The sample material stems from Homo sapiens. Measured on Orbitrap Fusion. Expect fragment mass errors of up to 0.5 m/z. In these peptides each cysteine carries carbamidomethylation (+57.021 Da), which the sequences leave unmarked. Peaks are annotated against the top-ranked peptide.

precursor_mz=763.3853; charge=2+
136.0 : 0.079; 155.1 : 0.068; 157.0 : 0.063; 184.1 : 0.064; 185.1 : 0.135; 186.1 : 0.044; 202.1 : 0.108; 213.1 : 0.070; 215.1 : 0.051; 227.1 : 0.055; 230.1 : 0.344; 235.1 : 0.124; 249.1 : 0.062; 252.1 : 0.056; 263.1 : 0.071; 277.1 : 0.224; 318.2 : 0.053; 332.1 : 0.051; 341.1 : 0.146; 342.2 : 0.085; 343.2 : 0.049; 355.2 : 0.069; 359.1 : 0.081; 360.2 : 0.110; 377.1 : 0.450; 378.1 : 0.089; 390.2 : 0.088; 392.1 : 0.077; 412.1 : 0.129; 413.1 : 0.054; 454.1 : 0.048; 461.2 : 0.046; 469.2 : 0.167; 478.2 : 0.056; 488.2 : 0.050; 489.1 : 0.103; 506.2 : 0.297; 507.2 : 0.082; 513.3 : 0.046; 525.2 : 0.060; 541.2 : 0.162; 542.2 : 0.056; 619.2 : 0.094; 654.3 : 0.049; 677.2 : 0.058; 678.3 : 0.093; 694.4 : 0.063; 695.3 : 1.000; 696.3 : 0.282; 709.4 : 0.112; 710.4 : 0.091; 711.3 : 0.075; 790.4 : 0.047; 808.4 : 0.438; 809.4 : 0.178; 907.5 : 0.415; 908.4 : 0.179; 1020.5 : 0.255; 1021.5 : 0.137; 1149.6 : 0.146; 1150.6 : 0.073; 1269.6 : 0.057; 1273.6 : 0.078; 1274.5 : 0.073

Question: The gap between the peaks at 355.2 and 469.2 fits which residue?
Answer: A gap of 114.0 fits asparagine (N), residue mass 114.0.

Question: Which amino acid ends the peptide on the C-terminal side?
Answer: Lysine, written K.

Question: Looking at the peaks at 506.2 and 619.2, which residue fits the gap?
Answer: The match is leucine or isoleucine (L/I): gap 113.0, residue mass 113.1.

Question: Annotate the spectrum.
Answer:
- y1, 155.1
- y3, 355.2
- y4, 469.2
- y6, 695.3
- y7, 808.4
- y8, 907.5
- y8 2+, 454.1
- y9, 1020.5
- y10, 1149.6
- b2, 230.1
- b3, 377.1
- b4, 506.2
- b5, 619.2
- y6-NH3, 678.3
- y7-H2O, 790.4
- b2-NH3, 213.1
- b3-H2O, 359.1
- b3-NH3, 360.2
- b4-H2O, 488.2
- b4-NH3, 489.1
- a2, 202.1
- a4, 478.2
- b3 13C, 378.1
- b4 13C, 507.2
- y6 13C, 696.3
- y7 13C, 809.4
- y8 13C, 908.4
- y9 13C, 1021.5
- y10 13C, 1150.6

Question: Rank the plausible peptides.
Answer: NDFEIVLPENAEK(+8)
ID confidence: 99%
Competing matches: -

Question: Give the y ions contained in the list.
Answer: y1, y3, y4, y6, y7, y8, y9 and y10.

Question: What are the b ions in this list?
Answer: b2, b3, b4 and b5.